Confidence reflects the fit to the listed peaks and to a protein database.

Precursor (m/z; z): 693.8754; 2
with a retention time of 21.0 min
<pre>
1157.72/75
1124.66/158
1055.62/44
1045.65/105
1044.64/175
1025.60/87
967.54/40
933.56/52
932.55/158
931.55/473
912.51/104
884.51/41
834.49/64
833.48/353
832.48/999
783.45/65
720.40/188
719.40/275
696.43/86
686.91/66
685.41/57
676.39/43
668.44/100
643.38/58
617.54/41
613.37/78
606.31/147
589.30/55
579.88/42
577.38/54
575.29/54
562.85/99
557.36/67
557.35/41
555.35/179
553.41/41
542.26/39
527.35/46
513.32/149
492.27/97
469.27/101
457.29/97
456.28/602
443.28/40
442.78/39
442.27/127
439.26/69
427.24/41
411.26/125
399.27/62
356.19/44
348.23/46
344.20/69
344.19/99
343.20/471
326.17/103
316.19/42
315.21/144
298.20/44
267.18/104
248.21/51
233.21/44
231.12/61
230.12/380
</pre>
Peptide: DNILVIINDETK [confident]
Mods: none
Molecular formula: C60H103N15O22
Precursor error: -2.9 ppm
Matched intensity: 64%
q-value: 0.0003
Ions assigned: 230.12: b2, 248.21: y2, 315.21: a3, 326.17: b3-NH3, 343.20: b3, 439.26: b4-NH3, 456.28: b4, 457.29: b4 13C, 492.27: y4, 527.35: a5, 555.35: b5, 589.30: y5-NH3, 606.31: y5, 668.44: b6, 719.40: y6, 832.48: y7, 833.48: y7 13C, 931.55: y8, 932.55: y8 13C, 1044.64: y9, 1045.65: y9 13C, 1157.72: y10

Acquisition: organism=Saccharomyces cerevisiae. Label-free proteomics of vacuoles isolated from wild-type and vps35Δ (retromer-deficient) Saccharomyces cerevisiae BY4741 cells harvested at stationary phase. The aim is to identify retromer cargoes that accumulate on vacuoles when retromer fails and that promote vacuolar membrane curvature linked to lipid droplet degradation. Recorded for this sample: strain: BY4741; material: isolated vacuoles; genotype: wild type; time: stationary phase. The peptides result from digestion with trypsin. Fragments were measured at unit resolution, so match them within 0.5 m/z.